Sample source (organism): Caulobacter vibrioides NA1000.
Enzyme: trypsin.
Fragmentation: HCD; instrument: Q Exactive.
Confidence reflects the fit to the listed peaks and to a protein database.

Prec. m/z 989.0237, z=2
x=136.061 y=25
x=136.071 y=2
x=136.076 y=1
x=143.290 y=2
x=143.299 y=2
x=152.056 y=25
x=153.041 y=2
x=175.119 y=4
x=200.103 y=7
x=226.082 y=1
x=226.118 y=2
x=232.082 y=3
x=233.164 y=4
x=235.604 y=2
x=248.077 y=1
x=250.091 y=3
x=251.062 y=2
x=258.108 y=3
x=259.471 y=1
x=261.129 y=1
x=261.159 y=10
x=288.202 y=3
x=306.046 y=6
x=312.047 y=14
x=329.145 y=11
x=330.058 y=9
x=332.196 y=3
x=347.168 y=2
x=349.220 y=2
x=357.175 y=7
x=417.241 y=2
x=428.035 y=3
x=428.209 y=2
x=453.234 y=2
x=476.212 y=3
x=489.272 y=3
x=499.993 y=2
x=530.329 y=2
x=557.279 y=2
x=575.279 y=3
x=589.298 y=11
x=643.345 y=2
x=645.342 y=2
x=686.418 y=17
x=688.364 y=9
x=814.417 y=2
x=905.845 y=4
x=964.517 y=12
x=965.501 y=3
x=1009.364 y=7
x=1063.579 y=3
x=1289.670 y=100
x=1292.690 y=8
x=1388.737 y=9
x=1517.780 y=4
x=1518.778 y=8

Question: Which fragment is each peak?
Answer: 1289.670 y11; 686.418 y6; 964.517 y8; 329.145 int AQE; 589.298 b5; 261.159 b2; 1388.737 y12; 688.364 b6; 200.103 int AQ; 357.175 int QEV; 233.164 a2; 1517.780 y13; 175.119 y1; 288.202 y2; 258.108 int QE; 1063.579 y9; 332.196 b3; 476.212 int FAQE; 417.241 y3; 814.417 y14-H2O 2+; 530.329 y4; 645.342 y11 2+; 347.168 int FAQ; 136.076 immonium Y

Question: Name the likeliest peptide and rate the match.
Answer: LFAQEVPEVYDGVIEIR (0.99)

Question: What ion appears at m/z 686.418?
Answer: The ion observed at m/z 686.418 is y6. It represents the last 6 residues (GVIEIR), charge 1+.

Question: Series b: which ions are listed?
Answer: b2, b3, b5 and b6.

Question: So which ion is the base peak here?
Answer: At m/z 1289.670 the ion is y11, which denotes the last 11 residues (PEVYDGVIEIR), charge 1+.

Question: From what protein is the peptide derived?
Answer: Transcription termination/antitermination protein NusA (nusA, A0A0H3C3M7), residues 217 to 233.